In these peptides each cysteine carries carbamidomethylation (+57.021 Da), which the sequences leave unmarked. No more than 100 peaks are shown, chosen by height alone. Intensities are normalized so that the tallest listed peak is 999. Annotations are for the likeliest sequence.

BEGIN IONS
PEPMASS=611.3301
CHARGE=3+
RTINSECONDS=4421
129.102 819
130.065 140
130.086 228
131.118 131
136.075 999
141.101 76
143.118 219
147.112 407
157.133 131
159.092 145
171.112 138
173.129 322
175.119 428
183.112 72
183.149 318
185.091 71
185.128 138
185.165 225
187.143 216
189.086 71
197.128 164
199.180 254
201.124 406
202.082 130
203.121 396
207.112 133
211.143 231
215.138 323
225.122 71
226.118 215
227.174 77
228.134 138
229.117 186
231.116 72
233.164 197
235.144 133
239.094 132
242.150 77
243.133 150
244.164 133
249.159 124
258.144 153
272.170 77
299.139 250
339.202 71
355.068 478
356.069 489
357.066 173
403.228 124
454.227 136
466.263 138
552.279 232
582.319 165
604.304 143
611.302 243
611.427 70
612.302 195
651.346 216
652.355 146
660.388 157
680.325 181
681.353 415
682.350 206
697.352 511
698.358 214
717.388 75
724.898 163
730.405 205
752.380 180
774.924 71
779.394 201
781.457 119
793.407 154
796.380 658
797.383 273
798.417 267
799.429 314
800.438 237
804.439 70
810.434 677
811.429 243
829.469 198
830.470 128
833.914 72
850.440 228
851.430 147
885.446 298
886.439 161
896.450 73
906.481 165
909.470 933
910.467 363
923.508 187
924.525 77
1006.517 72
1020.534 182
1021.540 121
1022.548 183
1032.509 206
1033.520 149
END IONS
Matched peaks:
  129.102 y1-H2O
  130.086 y1-NH3
  136.075 immonium Y
  147.112 y1
  201.124 a2
  225.122 y4-NH3^2
  229.117 b2
  339.202 b3-H2O
  454.227 PENL internal
  466.263 y4
  680.325 b6-NH3
  681.353 y6
  697.352 b6
  698.358 b6 isotope
  793.407 b7-NH3
  796.380 y7
  797.383 y7 isotope
  810.434 b7
  906.481 b8-NH3
  909.470 y8
  910.467 y8 isotope
  923.508 b8
  1022.548 y9
Putative peptide: DLKPENLLLDSQGYVK
Conf.: 0.99
Lower-ranked matches: none
Molecular formula: C82H134N20O27; Explained intensity: 38%; Bonds covered: 8 of 15; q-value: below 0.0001; Observed mass: 1830.968 Da

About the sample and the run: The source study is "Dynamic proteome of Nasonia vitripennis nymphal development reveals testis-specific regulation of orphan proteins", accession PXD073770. This one is from Nasonia vitripennis. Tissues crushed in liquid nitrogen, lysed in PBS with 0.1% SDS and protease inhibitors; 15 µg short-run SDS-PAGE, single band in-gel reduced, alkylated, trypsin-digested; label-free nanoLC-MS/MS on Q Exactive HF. The proteins had been digested by trypsin. Run on Q Exactive HF.